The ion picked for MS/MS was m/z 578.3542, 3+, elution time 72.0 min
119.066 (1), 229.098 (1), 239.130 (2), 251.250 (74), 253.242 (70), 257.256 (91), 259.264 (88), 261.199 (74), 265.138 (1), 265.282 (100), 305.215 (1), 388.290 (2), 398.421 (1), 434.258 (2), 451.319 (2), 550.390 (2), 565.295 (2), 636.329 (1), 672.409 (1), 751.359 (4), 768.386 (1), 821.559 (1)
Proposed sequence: (+304.21)-EMADK(+304.21)VK(+304.21)
Probability: 90%
Next best: none found
Monoisotopic mass: 1732.0375 Da
Intensity explained: 3%
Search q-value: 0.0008
Taxon: Cricetulus griseus
Observed mass: 1732.041 Da
Stretches of unproven order: none
Ion assignments: 305.215 intact tag, 434.258 b1, 451.319 y1, 550.390 y2, 565.295 b2, 636.329 b3, 751.359 b4

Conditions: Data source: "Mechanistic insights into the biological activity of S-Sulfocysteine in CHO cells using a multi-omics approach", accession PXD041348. The sample derives from Cricetulus griseus. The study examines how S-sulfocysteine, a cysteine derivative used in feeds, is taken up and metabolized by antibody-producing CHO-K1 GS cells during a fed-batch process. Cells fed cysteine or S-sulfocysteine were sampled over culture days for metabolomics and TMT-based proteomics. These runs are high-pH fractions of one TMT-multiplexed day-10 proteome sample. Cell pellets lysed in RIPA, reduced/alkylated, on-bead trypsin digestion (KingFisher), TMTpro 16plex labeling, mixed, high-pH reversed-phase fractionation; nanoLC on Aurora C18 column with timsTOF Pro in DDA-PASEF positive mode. Cleaved with trypsin. Spectra from timsTOF Pro.